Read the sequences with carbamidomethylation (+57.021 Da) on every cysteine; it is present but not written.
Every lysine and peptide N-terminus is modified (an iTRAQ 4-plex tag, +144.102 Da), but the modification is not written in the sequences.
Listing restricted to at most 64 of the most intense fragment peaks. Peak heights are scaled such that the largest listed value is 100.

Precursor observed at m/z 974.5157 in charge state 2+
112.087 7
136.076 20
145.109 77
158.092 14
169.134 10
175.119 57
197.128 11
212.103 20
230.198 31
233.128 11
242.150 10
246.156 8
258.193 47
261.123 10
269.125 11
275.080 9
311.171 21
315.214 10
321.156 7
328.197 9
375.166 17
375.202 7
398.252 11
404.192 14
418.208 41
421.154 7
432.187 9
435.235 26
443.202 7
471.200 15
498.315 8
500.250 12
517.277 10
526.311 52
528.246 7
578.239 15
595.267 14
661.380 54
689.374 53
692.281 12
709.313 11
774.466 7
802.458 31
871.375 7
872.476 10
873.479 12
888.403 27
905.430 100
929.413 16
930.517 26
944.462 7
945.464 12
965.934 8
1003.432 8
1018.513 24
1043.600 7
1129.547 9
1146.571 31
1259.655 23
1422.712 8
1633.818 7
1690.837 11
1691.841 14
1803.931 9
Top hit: LGPNYLQIPVNCPYR
Est. probability: 99%
Calculated mass: 1947.0158 Da | Precursor error: +0.5 ppm | Backbone bonds with an ion: 11 of 14 | Observed mass: 1947.017 Da | Order not shown by the fragments: P3-N4, P9-V10, P13-Y14
Peak assignments:
112.087 7 immonium R-NH3
136.076 20 immonium Y
145.109 77 cleaved tag
158.092 14 y1-NH3
169.134 10 PV-CO internal
175.119 57 y1
197.128 11 PV internal
212.103 20 PN internal
230.198 31 a1
233.128 11 PY-CO internal
242.150 10 LQ internal
246.156 8 ?
258.193 47 b1
261.123 10 PY internal
269.125 11 GPN internal
275.080 9 NC internal
311.171 21 PVN internal
315.214 10 b2
321.156 7 y2-NH3
328.197 9 ?
375.166 17 PNY internal
375.202 7 ?
398.252 11 ?
404.192 14 ?
418.208 41 y3-NH3
421.154 7 CPY internal
432.187 9 GPNY internal
435.235 26 y3
443.202 7 ?
471.200 15 PVNC internal
498.315 8 a4
500.250 12 ?
517.277 10 ?
526.311 52 b4
528.246 7 ?
578.239 15 y4-NH3
595.267 14 y4
661.380 54 a5
689.374 53 b5
692.281 12 y5-NH3
709.313 11 y5
774.466 7 a6
802.458 31 b6
871.375 7 ?
872.476 10 ?
873.479 12 ?
888.403 27 y7-NH3
905.430 100 y7
929.413 16 ?
930.517 26 b7
944.462 7 ?
945.464 12 ?
965.934 8 ?
1003.432 8 ?
1018.513 24 y8
1043.600 7 b8
1129.547 9 y9-NH3
1146.571 31 y9
1259.655 23 y10
1422.712 8 y11
1633.818 7 y13
1690.837 11 y14
1691.841 14 y14 13C
1803.931 9 ?

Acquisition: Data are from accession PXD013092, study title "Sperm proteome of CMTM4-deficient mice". Source organism: Mus musculus. Recorded for this sample: material: sperm; itraq mix: Cmtm4 knockout and wild type. Proteolysis was carried out with trypsin. MS/MS acquired on Q Exactive.